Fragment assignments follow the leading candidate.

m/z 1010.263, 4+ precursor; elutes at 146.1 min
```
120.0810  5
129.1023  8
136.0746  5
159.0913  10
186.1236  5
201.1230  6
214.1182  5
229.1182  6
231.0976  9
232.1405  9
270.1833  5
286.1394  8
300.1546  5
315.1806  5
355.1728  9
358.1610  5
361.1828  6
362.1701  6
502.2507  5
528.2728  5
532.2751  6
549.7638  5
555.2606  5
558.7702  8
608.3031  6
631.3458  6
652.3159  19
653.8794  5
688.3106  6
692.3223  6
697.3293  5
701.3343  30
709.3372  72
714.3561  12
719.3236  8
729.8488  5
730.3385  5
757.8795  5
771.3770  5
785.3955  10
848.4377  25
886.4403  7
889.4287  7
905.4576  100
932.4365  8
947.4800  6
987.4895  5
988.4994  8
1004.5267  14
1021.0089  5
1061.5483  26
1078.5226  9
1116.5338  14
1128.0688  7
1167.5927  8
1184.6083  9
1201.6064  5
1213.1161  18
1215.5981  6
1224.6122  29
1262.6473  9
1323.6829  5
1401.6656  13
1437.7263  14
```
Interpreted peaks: y2+ (232.1405), y3+ (361.1828), y4+ (555.2606), y6+ (709.3372), y6++ (355.1728), y8+ (905.4576), y9+ (1004.5267), y10+ (1061.5483), y11+ (1224.6122), y12+ (1323.6829), y13+ (1437.7263), y17++ (947.4800), y18++ (1021.0089), y19++ (1078.5226), y20++ (1128.0688), y21++ (1184.6083), y22++ (1213.1161), y23++ (1262.6473), b2+ (315.1806), b6+ (714.3561), b7+ (785.3955), b8+ (886.4403), b9+ (987.4895), b10+ (1116.5338), b10++ (558.7702), b11+ (1215.5981), b11++ (608.3031), b13+ (1401.6656), b13++ (701.3343), b14++ (757.8795), y16-NH3++ (889.4287), b6-NH3+ (697.3293), b10-H2O++ (549.7638), int KG (186.1236), int EV-CO (201.1230), int NV (214.1182), int EV (229.1182), int TE (231.0976), int IVG (270.1833), int VAD (286.1394), int EVA (300.1546), int VEE (358.1610), int VDF (362.1701), F immonium (120.0810), Y immonium (136.0746), W immonium (159.0913)
Likeliest peptide: WKGENVATTEVADIVGLVDFVEEVNVYGVPVPGH[Carbamidomethyl]EGR
Match confidence: 70%

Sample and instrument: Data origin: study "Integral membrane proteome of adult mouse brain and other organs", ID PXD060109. Organism of origin: Mus musculus. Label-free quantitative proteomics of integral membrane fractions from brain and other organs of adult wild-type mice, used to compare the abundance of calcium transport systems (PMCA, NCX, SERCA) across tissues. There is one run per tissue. The sample: genotype: wild type; material: kidney; extract: integral membrane fraction (carbonate-extracted); time: adult. The peptides result from digestion with trypsin.